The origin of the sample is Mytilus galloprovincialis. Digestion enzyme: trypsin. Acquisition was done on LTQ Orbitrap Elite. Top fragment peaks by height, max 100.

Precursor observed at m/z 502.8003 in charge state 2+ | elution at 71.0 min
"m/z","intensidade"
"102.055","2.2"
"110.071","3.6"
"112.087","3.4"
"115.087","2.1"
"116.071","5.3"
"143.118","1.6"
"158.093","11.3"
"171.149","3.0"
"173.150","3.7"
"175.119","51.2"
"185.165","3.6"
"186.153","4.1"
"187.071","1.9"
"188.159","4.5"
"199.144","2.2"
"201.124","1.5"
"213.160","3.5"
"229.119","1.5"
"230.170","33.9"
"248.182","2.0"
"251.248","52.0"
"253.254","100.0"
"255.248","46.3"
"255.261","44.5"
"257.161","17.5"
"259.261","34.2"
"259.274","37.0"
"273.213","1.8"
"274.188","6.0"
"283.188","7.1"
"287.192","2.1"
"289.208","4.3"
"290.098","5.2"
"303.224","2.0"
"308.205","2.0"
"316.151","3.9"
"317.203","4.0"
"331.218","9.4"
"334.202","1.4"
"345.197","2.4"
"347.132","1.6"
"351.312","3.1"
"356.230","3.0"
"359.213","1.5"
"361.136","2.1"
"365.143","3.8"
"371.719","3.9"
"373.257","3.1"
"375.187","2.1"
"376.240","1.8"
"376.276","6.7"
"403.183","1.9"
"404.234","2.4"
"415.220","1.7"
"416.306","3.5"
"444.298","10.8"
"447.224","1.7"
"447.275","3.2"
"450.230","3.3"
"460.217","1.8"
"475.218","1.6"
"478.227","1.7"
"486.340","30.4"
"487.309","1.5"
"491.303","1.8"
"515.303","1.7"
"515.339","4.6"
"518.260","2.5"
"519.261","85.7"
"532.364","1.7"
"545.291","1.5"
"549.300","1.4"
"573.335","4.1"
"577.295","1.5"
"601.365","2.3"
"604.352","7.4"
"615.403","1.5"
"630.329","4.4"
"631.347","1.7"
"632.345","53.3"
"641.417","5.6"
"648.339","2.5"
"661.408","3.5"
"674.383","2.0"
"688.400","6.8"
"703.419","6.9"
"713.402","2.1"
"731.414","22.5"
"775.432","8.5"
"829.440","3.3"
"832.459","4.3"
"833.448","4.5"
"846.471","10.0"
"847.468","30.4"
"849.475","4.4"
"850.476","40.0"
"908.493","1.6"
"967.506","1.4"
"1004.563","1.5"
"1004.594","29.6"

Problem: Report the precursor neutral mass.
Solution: The expression (m/z − 1.00728) × 2 evaluates to 1003.586 Da.

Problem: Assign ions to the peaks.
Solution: 175.119 (y1); 274.188 (y2); 373.257 (y3); 486.340 (y4); 601.365 (y5); 688.400 (y6); 317.203 (b1); 404.234 (b2); 519.261 (b3); 632.345 (b4); 731.414 (b5); 158.093 (y1-NH3); 257.161 (y2-NH3); 356.230 (y3-NH3); 713.402 (b5-H2O); 289.208 (a1); 376.240 (a2); 604.352 (a4); 703.419 (a5); 1004.594 (p); 316.151 (int SDL); 415.220 (int SDLV); 112.087 (R-NH3 immonium); 230.170 (tag ion)

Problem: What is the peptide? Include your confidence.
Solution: [+229.1629]-SSDLVVR
Chance of being right: 99%

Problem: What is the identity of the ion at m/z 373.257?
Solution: The peak at m/z 373.257 is the ion y3, which here means the last 3 residues (VVR), charge 1+.

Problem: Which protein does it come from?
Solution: Multifunctional protein CAD (MGAL_10B027327, A0A8B6FPV1), residues 126 to 132; number of other genes with the same peptide: 4.

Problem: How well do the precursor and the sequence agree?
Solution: Calculated m/z 502.8005 implies an error of -0.4 ppm.